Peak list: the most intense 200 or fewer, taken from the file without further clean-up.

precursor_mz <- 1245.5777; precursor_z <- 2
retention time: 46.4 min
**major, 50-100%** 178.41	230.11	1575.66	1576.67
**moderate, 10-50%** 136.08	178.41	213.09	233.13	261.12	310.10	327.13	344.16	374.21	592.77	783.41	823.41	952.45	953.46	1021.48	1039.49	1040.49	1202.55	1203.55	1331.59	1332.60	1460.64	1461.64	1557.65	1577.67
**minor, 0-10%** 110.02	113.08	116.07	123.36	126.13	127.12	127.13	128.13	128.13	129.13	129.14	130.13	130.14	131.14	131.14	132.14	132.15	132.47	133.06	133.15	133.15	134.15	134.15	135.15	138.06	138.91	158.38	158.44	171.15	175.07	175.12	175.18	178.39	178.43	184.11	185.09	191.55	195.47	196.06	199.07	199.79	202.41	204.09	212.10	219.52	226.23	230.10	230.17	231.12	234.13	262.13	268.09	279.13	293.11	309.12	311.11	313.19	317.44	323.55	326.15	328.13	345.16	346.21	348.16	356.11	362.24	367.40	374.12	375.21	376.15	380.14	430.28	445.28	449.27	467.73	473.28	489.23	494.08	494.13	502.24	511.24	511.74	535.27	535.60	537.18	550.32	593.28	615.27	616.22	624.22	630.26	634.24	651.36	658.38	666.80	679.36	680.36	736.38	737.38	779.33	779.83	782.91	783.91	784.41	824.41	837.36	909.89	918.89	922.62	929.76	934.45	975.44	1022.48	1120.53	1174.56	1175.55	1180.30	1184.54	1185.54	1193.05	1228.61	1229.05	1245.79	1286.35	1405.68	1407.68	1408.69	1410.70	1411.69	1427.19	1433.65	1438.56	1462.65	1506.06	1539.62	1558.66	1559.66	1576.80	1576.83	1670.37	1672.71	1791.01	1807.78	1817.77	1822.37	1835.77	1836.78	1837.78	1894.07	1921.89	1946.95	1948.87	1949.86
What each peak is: y2 +PN at 230.11; y3 +N at 344.16; b1 +(tmtpro)-G at 362.24; b2 +S at 449.27; b3 +T at 550.32; b4 +E at 679.36; b5 +G at 736.38; b6 +S at 823.41; b7 +E at 952.45; b8 +S at 1039.49; b9 +Y at 1202.55; b10 +E at 1331.59; b11 +E at 1460.64; b12 +D at 1575.66; b13 +P at 1672.71; b14 +Y at 1835.77; b15 +L at 1948.87; y2-H2O at 212.10; y2-NH3 at 213.09; y3-H2O at 326.15; y3-NH3 at 327.13; y12-H2O at 1433.65; b7-H2O at 934.45; b8-H2O at 1021.48; b9-H2O at 1184.54; b12-H2O at 1557.65; b14-H2O at 1817.77; a4 at 651.36; a9 at 1174.56; a14 at 1807.78; internal PY-CO at 233.13; internal PY at 261.12; internal YE at 293.11; internal VVN at 313.19; internal EED-H2O at 356.11; internal EED at 374.12; internal PYL at 374.21; internal DPY at 376.15; internal ESY at 380.14; internal PYLV at 473.28; internal DPYL at 489.23; internal YEED at 537.18; imm(Y) at 136.08; reporter ion at 126.13; reporter ion at 127.12; reporter ion at 127.13; reporter ion at 128.13; reporter ion at 128.13; reporter ion at 129.13; reporter ion at 129.14; reporter ion at 130.13; reporter ion at 130.14; reporter ion at 131.14; reporter ion at 131.14; reporter ion at 132.14; reporter ion at 132.15; reporter ion at 133.15; reporter ion at 133.15; reporter ion at 134.15; reporter ion at 134.15; reporter ion at 135.15; y2 isotope at 231.12; internal PY-CO isotope at 234.13; internal PY isotope at 262.13; y3-NH3 isotope at 328.13; y3 isotope at 345.16; internal PYL isotope at 375.21; b4 isotope at 680.36; b5 isotope at 737.38; b6 isotope at 824.41; b7 isotope at 953.46; b8-H2O isotope at 1022.48; b8 isotope at 1040.49; a9 isotope at 1175.55; b9-H2O isotope at 1185.54; b9 isotope at 1203.55; b10 isotope at 1332.60; b11 isotope at 1461.64; b11 2nd isotope at 1462.65; b12-H2O isotope at 1558.66; b12-H2O 2nd isotope at 1559.66; b12 isotope at 1576.67; b12 2nd isotope at 1577.67; b14 isotope at 1836.78; b14 2nd isotope at 1837.78; b15 isotope at 1949.86
Likeliest peptide: (tmtpro)-GSTEGSESYEEDPYLVVNPN, firm
Modifications: a TMTpro tag on the N-terminus
Error: +0.1 ppm
Bonds covered: 17 of 19
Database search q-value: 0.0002
Taxon: Homo sapiens
Stretches of unproven order: P19-N20

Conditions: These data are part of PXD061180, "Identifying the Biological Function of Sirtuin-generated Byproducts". Biological source: Homo sapiens. The sample: strain: HCT116; material: cell lysate; extract: soluble fraction after 48-58 °C heat gradient; multiplexed treatments: water control, O-acetyl-ADP-ribose, ADP-ribose, nicotinamide, NAD, AMP (1 mM each). The peptides result from digestion with trypsin. The mass spectrometer used was Orbitrap Fusion Lumos, with HCD as the fragmentation method.